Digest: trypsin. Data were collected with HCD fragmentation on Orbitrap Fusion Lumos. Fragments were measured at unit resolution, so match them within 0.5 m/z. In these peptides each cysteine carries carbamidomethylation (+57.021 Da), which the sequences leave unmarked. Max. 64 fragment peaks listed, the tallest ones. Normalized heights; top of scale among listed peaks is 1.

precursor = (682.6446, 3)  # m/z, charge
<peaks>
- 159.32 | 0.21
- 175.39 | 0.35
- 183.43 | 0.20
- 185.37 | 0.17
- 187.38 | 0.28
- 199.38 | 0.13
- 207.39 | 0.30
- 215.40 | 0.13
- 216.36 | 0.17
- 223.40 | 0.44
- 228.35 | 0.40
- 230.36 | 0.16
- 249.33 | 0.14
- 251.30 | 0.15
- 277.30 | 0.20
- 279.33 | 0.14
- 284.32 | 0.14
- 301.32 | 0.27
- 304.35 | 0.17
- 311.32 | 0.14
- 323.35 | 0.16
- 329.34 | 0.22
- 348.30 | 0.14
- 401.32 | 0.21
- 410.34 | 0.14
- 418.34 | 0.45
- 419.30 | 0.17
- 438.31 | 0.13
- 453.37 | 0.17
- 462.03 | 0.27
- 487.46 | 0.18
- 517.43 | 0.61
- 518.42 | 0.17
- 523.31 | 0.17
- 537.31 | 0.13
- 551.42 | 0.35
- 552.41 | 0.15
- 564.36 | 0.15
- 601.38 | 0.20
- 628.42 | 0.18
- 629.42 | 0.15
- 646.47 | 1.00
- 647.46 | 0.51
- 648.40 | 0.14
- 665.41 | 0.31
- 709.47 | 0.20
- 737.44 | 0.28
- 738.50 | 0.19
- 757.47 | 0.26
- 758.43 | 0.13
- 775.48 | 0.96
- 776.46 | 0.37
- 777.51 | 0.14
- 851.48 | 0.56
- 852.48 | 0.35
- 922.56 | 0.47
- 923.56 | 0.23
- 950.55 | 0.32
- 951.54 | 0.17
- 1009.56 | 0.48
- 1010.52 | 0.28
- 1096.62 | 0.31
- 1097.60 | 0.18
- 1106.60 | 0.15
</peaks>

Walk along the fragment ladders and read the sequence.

For precursor m/z 682.6446 and charge 3+: neutral mass 2044.912 Da.

y ladder (C-terminus first), start = water + proton (19.018):
y1 175.39: +156.37 = R
y2 304.35: +128.96 = E
y3 418.34: +113.99 = N
y4 517.43: +99.09 = V
y5 646.47: +129.04 = E
y6 775.48: +129.01 = E
y7 922.56: +147.08 = F
y8 1009.56: +87.00 = S
y9 1096.62: +87.06 = S
What is left from the last y ion to MH+: 949.30 = residues left unassigned

Series: b; read from: N-terminus; start: a proton (1.007):
b2 251.30: +250.29 = a gap (could be H + L/I, or S + Y, in either order)
b4 551.42: +300.12 = a gap (could be H + Y, or N + W, in either order)
b5 737.44: +186.02 = W
b6 851.48: +114.04 = N
b7 950.55: +99.07 = V

Combined: (250.29 Da)(300.12 Da)WNVSSFEEVNER. These steps give only the mass of each gap.

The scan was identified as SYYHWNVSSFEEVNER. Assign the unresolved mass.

Gap 250.29 -> SY (250.095)
Gap 300.12 -> YH (300.122)
Its calculated mass is 2044.892 Da, and the precursor gives 2044.912.

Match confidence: 0.99
Assignments:
  159.32 immonium W
  175.39 y1
  251.30 b2
  304.35 y2
  401.32 y3-NH3
  418.34 y3
  419.30 y3+i
  462.03 y7²⁺
  517.43 y4
  518.42 y4+i
  523.31 a4
  551.42 b4
  552.41 b4+i
  628.42 y5-H2O
  646.47 y5
  647.46 y5+i
  709.47 a5
  737.44 b5
  757.47 y6-H2O
  775.48 y6
  776.46 y6+i
  851.48 b6
  852.48 b6+i
  922.56 y7
  923.56 y7+i
  950.55 b7
  951.54 b7+i
  1009.56 y8
  1010.52 y8+i
  1096.62 y9
  1097.60 y9+i
  1106.60 b9-H2O